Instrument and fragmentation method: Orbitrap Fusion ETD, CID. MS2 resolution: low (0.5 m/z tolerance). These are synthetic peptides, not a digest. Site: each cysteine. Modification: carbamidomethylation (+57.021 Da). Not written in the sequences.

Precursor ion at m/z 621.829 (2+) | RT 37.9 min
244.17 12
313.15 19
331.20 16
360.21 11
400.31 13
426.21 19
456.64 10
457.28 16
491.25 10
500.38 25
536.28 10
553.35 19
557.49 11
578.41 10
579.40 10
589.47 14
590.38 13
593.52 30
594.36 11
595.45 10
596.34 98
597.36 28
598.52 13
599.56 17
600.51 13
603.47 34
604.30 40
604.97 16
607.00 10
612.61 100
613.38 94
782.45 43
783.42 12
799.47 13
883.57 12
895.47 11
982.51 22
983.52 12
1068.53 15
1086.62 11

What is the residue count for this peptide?
Residue count: 10.

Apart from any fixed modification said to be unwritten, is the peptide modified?
No, nothing to report.

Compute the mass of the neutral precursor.
1241.643 Da; that is (m/z − 1.00728) times 2.

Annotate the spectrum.
360.21	y3
799.47	y6
400.31	y6 2+
500.38	y8 2+
593.52	y9 2+
244.17	b2
331.20	b3
883.57	b7
1068.53	b9
596.34	y5-NH3
782.45	y6-NH3
895.47	y7-NH3
982.51	y8-NH3
313.15	b3-H2O
426.21	b4-H2O
612.61	prec-H2O 2+
597.36	y5-NH3 M+1
783.42	y6-NH3 M+1
983.52	y8-NH3 M+1

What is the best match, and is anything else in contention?
GWSLWPRQGR [high, 99%]

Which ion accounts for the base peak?
mz=612.61; ion=prec-H2O 2+; description=the whole peptide after loss of water

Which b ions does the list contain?
b2, b3, b7 and b9.